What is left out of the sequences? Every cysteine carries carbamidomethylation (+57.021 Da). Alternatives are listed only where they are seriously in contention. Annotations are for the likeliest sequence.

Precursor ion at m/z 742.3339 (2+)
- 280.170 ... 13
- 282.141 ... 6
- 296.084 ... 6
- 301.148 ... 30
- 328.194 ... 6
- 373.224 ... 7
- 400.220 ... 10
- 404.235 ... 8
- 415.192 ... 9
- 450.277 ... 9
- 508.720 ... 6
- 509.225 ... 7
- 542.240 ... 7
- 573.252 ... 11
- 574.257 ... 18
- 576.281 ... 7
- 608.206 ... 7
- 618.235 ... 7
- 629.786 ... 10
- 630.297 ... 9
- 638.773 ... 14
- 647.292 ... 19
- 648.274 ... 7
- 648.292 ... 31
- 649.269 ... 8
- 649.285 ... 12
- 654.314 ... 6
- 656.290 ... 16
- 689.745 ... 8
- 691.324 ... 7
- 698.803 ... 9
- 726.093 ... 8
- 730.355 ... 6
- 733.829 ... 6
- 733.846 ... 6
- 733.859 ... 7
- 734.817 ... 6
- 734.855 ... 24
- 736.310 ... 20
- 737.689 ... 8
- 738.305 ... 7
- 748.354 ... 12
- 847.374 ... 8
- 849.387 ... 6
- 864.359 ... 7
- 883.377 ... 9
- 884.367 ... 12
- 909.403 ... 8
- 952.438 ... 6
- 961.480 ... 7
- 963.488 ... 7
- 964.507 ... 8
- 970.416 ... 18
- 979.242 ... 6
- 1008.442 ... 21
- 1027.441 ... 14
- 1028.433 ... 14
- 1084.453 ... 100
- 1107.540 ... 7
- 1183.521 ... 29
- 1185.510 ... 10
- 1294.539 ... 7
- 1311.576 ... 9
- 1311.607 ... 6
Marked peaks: y6 (649.285), y7 +S (736.310), y8 +F (883.377), y9 +S (970.416), y10 +G (1027.441), y11 +G (1084.453), y12 +V (1183.521), y13 +Q (1311.576), y13^2 (656.290), b3 +TAQ (301.148), b4 +V (400.220), b8 (748.354), y5-H2O (574.257), y13-NH3 (1294.539), y13-H2O^2 (647.292), b8-H2O (730.355), precursor-NH3^2 (733.829)
Best candidate: TAQVGGSFSGQDSDK (prob. 0.99)
PTMs: none
Elemental formula: C60H94N18O26
Theoretical neutral mass: 1482.6587 Da
Mass error: -3.6 ppm
Intensity explained: 44%
Protein: Inositol 1,4,5-trisphosphate-gated calcium channel ITPR2 (ITPR2, Q14571)
Protein positions: 1723-1737
Protein's organism: Homo sapiens
Residues the ladder does not order: T1-A2, G10-K15

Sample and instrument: The sample was prepared from Homo sapiens. Tissue ground under liquid nitrogen, lysed, TCA precipitated, trypsin digested; phosphopeptides enriched by IMAC; nanoElute reversed-phase gradient, timsTOF Pro in PASEF mode. Sample conditions: material: esophagogastric junction tissue. The peptides result from digestion with trypsin.